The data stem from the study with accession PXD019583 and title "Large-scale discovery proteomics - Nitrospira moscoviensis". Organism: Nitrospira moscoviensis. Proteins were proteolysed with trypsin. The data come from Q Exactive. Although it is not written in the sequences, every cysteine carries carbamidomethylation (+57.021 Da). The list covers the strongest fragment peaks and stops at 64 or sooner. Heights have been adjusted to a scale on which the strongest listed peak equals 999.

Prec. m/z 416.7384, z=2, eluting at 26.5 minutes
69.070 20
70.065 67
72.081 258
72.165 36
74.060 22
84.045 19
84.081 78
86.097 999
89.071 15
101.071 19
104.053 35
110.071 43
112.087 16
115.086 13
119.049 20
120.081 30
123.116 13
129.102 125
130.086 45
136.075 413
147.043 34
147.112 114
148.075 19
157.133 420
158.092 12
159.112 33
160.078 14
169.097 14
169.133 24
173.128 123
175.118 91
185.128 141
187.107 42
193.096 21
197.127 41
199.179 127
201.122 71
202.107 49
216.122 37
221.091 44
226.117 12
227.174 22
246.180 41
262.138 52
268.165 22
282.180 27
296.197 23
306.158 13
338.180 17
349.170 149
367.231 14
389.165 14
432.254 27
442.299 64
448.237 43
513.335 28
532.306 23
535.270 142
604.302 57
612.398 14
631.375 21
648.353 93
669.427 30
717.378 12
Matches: {"ALISVSDK": "strong, 90%"}
Formula: C36H65N9O13
Monoisotopic mass: 831.4702 Da
Share of listed intensity explained: 66%
From protein: Bifunctional purine biosynthesis protein PurH (purH, A0A0K2GBZ2)
Position in protein: 7-14
Observed mass: 831.462 Da
Order taken from the database: A1-L2
Peak labels: 72.081: imm V | 84.081: imm K-NH3 | 86.097: imm L/I | 129.102: y1-H2O | 130.086: y1-NH3 | 147.112: y1 | 157.133: a2 | 159.112: SV-CO internal | 169.097: SV-H2O internal | 173.128: IS-CO internal | 185.128: b2 | 187.107: SV internal | 199.179: LI-CO internal | 201.122: IS internal | 227.174: LI internal | 262.138: y2 | 349.170: y3 | 367.231: b4-H2O | 389.165: SVSD internal | 448.237: y4 | 535.270: y5 | 648.353: y6